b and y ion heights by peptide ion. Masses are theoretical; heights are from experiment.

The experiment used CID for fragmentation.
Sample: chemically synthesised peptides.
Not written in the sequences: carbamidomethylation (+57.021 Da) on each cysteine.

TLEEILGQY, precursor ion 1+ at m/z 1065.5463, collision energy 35
310.140 10 y2
344.182 30 b3
367.161 10 y3
473.224 100 b4
480.245 80 y4
586.308 350 b5
593.329 70 y5
699.392 579 b6
722.372 50 y6
756.414 280 b7
851.415 60 y7
884.472 999 b8

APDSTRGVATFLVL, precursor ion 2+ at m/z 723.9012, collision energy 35
231.170 30 y2
344.254 20 y3
491.323 30 y4
538.827 40 y10 2+
552.278 90 b11 2+
592.370 70 y5
608.820 779 b12 2+
628.305 30 b6
658.354 999 b13 2+
663.408 20 y6
685.326 20 b7
688.383 30 y13 2+
784.395 210 b8
855.432 100 b9
956.480 110 b10
1103.548 100 b11
1216.632 170 b12

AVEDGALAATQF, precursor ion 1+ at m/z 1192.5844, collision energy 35
466.230 10 y4
537.267 40 y5
543.241 50 b6
650.351 90 y6
656.325 230 b7
721.388 20 y7
727.362 529 b8
778.409 60 y8
798.399 809 b9
893.436 60 y9
899.447 589 b10
1022.479 120 y10
1027.505 999 b11

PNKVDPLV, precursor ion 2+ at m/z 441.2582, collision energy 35
212.103 40 b2
231.170 20 y2
326.177 30 b6 2+
328.223 210 y3
340.198 30 b3
382.719 999 b7 2+
392.732 20 y7 2+
554.293 280 b5
651.346 20 b6
670.413 50 y6
764.430 80 b7
784.456 50 y7

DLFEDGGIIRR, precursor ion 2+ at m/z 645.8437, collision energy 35
229.118 30 b2
331.220 30 y2
336.219 929 y6 2+
376.187 30 b3
393.733 130 y7 2+
444.304 10 y3
458.254 20 y8 2+
505.229 20 b4
531.788 60 y9 2+
588.330 999 y10 2+
614.410 10 y5
620.256 40 b5
671.431 170 y6
786.458 10 y7
1116.568 60 b10

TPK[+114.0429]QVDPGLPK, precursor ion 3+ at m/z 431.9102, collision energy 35
199.108 20 b2
244.166 60 y2
256.166 460 y5 2+
285.156 60 b4 2+
313.679 60 y6 2+
334.690 130 b5 2+
357.250 10 y3
363.213 10 y7 2+
392.203 999 b6 2+
414.271 70 y4
441.246 20 b3
511.324 789 y5
525.783 50 b9 2+
548.311 50 y9 2+
569.304 60 b4
596.838 30 y10 2+
626.351 130 y6
668.373 30 b5
725.419 40 y7
783.400 110 b6